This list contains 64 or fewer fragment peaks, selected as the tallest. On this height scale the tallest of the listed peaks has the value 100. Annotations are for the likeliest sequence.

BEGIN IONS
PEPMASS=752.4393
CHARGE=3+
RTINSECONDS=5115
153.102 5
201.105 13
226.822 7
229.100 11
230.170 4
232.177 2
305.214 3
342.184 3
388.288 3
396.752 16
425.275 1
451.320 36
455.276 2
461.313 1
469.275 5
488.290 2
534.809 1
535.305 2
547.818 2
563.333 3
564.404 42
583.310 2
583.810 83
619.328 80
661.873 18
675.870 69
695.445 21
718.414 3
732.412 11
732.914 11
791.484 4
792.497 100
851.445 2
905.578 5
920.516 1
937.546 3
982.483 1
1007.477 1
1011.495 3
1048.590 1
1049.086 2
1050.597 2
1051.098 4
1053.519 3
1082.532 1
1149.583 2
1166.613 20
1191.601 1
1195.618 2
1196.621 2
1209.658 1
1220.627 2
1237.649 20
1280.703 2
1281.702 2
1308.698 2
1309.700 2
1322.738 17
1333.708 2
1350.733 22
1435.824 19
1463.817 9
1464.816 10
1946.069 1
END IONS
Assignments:
201.105: internal PM-CO
229.100: internal PM
305.214: cleaved tag
342.184: internal IPM
396.752: y_4²⁺
451.320: y_1
461.313: b_1
469.275: b_5²⁺
564.404: y_2
583.810: b_8²⁺
619.328: b_9²⁺
675.870: b_10²⁺
695.445: y_3
732.412: b_11²⁺
732.914: b_11²⁺+i
792.497: y_4
905.578: y_5
920.516: b_5-NH3
937.546: b_5
1149.583: b_8-NH3
1166.613: b_8
1209.658: a_9
1220.627: b_9-NH3
1237.649: b_9
1322.738: a_10
1333.708: b_10-NH3
1350.733: b_10
1435.824: a_11
1463.817: b_11
1464.816: b_11+i
Plausible peptides:
* (tmtpro)-RFSLEGGDALIPMLK(tmtpro) (prob. 99%)
Calculated monoisotopic mass: 2254.3005 Da
Share of listed intensity explained: 87%
Measured neutral mass: 2254.296 Da
Order taken from the database: F2-E5, G6-D8

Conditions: The protein sample was treated with trypsin for digestion. What were the spectra measured on? Orbitrap Fusion Lumos.